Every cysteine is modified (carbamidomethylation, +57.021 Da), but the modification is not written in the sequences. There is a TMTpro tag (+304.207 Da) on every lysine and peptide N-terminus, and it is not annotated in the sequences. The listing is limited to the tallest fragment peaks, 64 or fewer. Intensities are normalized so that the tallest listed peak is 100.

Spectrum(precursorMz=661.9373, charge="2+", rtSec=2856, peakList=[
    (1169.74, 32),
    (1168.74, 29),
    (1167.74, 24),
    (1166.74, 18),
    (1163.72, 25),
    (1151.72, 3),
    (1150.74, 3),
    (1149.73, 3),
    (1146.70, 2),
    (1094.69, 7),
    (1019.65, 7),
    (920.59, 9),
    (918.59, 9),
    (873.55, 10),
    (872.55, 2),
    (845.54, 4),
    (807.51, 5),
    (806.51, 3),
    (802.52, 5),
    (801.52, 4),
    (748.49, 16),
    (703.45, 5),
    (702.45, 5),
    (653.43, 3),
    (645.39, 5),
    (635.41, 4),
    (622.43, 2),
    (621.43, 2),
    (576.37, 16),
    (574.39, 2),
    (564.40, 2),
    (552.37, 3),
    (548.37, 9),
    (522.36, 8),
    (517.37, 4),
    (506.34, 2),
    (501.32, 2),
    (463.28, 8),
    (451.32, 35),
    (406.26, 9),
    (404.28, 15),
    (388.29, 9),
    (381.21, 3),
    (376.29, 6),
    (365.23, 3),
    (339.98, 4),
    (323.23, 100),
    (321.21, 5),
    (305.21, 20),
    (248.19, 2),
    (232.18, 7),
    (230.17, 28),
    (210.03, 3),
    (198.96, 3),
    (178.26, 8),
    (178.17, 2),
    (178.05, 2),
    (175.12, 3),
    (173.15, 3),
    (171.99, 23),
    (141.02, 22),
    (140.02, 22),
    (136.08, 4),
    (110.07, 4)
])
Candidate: VLGQVAK, 0.90
Molecular formula: C48[13C]14H109N11[15N]4O15 | Calculated monoisotopic mass: 1321.8579 Da | Share of listed intensity explained: 17% | Bond coverage: 6 of 6 | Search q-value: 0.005 | Organism: Mus musculus | Neutral mass: 1321.860 Da
Identified fragments: 305.21: tag ion; 376.29: a1; 404.28: b1; 451.32: y1; 517.37: b2; 522.36: y2; 574.39: b3; 621.43: y3; 653.43: precursor-17^2; 702.45: b4; 801.52: b5; 806.51: y5; 872.55: b6

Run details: This one is from Mus musculus. Recorded for this sample: material: heart. The proteins underwent trypsin digestion. MS instrument: Orbitrap Fusion Lumos | fragmentation: HCD.